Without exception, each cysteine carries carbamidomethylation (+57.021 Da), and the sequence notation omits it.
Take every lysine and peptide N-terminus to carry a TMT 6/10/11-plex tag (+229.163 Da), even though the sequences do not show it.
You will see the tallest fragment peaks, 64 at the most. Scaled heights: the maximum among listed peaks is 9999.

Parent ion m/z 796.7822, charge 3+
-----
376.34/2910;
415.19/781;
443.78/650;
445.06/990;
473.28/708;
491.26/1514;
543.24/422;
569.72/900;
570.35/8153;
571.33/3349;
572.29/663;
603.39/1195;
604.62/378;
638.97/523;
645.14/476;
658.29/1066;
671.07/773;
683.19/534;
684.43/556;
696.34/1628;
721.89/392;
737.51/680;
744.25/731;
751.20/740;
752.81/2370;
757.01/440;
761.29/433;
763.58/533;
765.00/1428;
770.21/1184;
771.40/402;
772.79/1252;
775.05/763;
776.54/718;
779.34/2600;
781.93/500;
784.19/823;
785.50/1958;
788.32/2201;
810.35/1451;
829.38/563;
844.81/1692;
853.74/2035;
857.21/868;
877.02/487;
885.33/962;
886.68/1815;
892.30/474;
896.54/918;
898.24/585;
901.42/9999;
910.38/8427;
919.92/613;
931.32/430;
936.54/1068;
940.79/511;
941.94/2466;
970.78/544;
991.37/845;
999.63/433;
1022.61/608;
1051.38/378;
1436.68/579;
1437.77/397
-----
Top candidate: SPNHGVNLVENLDSLPPK, 99%
Modified residues: only the fixed ones | Formula: C100[13C]8H176N26[15N]2O32 | Explained intensity: 56% | Bonds covered: 10 of 17 | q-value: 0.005 | Residues the ladder does not order: S1-V6, N7-L8, V9-E10
Fragment assignments:
-----
376.34/2910 = y1;
415.19/781 = n/a;
443.78/650 = n/a;
445.06/990 = n/a;
473.28/708 = y2;
491.26/1514 = n/a;
543.24/422 = n/a;
569.72/900 = n/a;
570.35/8153 = y3;
571.33/3349 = y3 iso1;
572.29/663 = n/a;
603.39/1195 = n/a;
604.62/378 = n/a;
638.97/523 = b10++;
645.14/476 = n/a;
658.29/1066 = n/a;
671.07/773 = y10++;
683.19/534 = y4;
684.43/556 = n/a;
696.34/1628 = b11++;
721.89/392 = n/a;
737.51/680 = n/a;
744.25/731 = n/a;
751.20/740 = n/a;
752.81/2370 = b12++;
757.01/440 = n/a;
761.29/433 = n/a;
763.58/533 = n/a;
765.00/1428 = n/a;
770.21/1184 = y5;
771.40/402 = y5 iso1;
772.79/1252 = n/a;
775.05/763 = n/a;
776.54/718 = n/a;
779.34/2600 = n/a;
781.93/500 = n/a;
784.19/823 = y12++;
785.50/1958 = n/a;
788.32/2201 = n/a;
810.35/1451 = b13++;
829.38/563 = n/a;
844.81/1692 = b14-NH3++ or b14-H2O++;
853.74/2035 = b14++ or y14-H2O++;
857.21/868 = n/a;
877.02/487 = n/a;
885.33/962 = y6;
886.68/1815 = n/a;
892.30/474 = n/a;
896.54/918 = n/a;
898.24/585 = n/a;
901.42/9999 = b15-H2O++ or b15-NH3++;
910.38/8427 = b15++;
919.92/613 = n/a;
931.32/430 = n/a;
936.54/1068 = n/a;
940.79/511 = n/a;
941.94/2466 = n/a;
970.78/544 = n/a;
991.37/845 = n/a;
999.63/433 = n/a;
1022.61/608 = n/a;
1051.38/378 = n/a;
1436.68/579 = y11-NH3;
1437.77/397 = y11-NH3 iso1
-----

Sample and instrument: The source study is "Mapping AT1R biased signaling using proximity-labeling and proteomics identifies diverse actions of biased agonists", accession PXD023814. Species: Homo sapiens. Recorded for this sample: material: cells (streptavidin-enriched proximity-labeled proteins); genotype: doxycycline-inducible AT1R-APEX overexpression; extract: biotin-streptavidin enrichment; method: TMT multiplexed labeling, Orbitrap. Digest: trypsin. The spectra were recorded with CID fragmentation. Expect fragment mass errors of up to 0.5 m/z.